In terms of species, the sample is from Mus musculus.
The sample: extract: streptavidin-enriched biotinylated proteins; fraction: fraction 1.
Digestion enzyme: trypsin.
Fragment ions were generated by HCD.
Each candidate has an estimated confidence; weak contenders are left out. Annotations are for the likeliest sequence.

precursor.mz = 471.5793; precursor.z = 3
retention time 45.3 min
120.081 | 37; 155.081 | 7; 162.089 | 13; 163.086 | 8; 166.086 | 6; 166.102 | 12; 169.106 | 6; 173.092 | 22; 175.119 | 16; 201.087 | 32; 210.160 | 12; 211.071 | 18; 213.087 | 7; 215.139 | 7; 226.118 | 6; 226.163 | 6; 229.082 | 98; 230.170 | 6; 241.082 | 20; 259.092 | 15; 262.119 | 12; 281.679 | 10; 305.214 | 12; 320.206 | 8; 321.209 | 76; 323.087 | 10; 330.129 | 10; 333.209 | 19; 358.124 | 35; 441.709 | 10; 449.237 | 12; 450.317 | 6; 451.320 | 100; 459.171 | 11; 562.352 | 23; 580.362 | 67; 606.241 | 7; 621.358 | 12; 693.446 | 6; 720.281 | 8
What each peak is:
y1 +K(tmtpro)	451.320
y1 2+	226.163
y2 +E	580.362
y3 +I	693.446
b2 +AE	201.087
b3 +E	330.129
b4 +E	459.171
b5 +F	606.241
b6 +N	720.281
y2-H2O	562.352
y2-H2O 2+	281.679
a2	173.092
internal-EE-H2O	241.082
internal-EE	259.092
internal-FN	262.119
Imm-F	120.081
cleaved tag	305.214
Peptide: AEEEFNIEK(tmtpro)
Estimated confidence: secure
Elemental formula: C56[13C]7H98N12[15N]2O22; Theoretical neutral mass: 1411.7156 Da; Mass error: +0.4 ppm; Observed mass: 1411.716 Da